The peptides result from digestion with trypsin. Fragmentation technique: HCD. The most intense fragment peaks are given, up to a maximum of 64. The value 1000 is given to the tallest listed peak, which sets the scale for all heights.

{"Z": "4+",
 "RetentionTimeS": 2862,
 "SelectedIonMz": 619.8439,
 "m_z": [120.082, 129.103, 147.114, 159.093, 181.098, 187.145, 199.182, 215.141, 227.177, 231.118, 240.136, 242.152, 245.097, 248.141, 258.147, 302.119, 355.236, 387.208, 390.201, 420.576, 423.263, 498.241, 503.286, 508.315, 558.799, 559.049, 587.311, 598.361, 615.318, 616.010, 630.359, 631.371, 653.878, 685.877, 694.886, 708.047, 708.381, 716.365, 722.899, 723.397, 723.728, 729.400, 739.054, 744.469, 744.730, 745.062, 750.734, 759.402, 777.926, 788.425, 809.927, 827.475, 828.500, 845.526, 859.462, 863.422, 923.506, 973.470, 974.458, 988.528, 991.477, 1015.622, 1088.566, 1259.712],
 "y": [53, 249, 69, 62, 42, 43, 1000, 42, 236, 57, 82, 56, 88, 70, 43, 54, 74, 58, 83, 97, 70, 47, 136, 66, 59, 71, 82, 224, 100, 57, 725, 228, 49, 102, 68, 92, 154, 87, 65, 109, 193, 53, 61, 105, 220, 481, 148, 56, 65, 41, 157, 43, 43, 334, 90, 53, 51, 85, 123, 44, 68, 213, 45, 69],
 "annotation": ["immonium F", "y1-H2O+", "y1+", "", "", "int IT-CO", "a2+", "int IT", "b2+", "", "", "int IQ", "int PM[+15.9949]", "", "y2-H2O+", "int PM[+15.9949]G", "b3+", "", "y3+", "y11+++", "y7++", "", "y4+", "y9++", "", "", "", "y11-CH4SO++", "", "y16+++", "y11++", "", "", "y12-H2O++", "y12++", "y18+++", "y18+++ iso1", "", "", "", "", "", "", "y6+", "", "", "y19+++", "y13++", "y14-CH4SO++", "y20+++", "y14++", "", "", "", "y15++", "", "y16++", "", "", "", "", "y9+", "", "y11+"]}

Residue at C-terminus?
K (lysine).

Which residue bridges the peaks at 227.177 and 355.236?
It works out to 128.059, which fits glutamine (Q) (residue mass 128.059).

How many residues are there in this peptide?
A total of 21 residues.

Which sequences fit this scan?
LIQFEKVTEEPM[+15.9949]GITLKLNEK 0.99